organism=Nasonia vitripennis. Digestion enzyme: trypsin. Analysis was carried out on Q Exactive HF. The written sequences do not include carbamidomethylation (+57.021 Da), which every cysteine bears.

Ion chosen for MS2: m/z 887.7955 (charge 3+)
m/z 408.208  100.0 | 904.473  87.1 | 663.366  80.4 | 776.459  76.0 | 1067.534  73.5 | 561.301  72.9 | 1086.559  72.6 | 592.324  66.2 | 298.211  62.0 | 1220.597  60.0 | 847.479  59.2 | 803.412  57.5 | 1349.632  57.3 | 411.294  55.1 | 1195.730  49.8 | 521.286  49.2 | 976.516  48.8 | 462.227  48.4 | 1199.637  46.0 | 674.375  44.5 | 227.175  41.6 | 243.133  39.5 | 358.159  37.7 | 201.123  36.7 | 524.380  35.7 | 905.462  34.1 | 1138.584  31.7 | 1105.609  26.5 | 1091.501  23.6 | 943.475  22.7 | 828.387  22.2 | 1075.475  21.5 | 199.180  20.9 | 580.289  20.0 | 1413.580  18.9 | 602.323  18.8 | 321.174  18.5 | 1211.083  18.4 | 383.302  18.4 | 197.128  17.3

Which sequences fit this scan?
1. ILALLSSSEGDILEDEEAIAALSSSK	99%

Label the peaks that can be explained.
199.180 is a2, 201.123 is internal LS, 227.175 is b2, 243.133 is internal LE, 298.211 is b3, 321.174 is y3, 358.159 is internal LED, 383.302 is a4, 408.208 is y4, 411.294 is b4, 521.286 is y5, 524.380 is b5, 592.324 is y6, 663.366 is y7, 776.459 is y8, 847.479 is y9, 976.516 is y10, 1086.559 is b11, 1199.637 is b12, 1220.597 is y12, 1349.632 is y13

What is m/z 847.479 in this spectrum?
Ion: y9. m/z: 847.479. Corresponds to the last 9 residues (AIAALSSSK), charge 1+.

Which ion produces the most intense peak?
The peak at m/z 408.208 is assigned to y4, which represents the last 4 residues (SSSK), charge 1+.